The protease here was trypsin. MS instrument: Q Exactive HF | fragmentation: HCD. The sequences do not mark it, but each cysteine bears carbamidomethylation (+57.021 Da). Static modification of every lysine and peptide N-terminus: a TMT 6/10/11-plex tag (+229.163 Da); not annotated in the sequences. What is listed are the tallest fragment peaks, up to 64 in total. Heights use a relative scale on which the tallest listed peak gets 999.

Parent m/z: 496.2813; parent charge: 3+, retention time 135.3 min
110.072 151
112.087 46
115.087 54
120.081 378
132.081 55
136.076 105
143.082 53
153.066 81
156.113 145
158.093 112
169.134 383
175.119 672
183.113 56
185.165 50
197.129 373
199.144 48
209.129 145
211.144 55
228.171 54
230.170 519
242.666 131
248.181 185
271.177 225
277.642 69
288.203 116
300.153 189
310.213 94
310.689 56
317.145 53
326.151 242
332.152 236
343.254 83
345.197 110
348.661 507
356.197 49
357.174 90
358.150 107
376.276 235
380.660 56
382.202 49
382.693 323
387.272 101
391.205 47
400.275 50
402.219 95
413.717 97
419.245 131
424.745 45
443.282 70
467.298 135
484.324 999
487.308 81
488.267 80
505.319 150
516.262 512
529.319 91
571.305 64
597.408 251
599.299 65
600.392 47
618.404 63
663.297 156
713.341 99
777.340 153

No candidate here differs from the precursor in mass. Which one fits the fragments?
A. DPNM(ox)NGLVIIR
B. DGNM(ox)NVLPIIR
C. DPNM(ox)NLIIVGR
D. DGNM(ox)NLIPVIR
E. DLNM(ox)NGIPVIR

The peptide is DGNM(ox)NLIPVIR (D). A count of matched b and y ions gives 3 for A, 7 for B, 2 for C, 11 for D and 7 for E.

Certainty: confident
Ions assigned:
y1: 175.119
y2: 288.203
y3: 387.272
y4: 484.324
y4++: 242.666
y5: 597.408
b1: 345.197
b2: 402.219
b3: 516.262
b4: 663.297
b5: 777.340
y1-NH3: 158.093
y2-NH3: 271.177
y4-NH3: 467.298
b4-CH4SO: 599.299
b5-CH4SO: 713.341
a3: 488.267
internal-IPV: 310.213
imm R-NH3: 112.087
whole tag: 230.170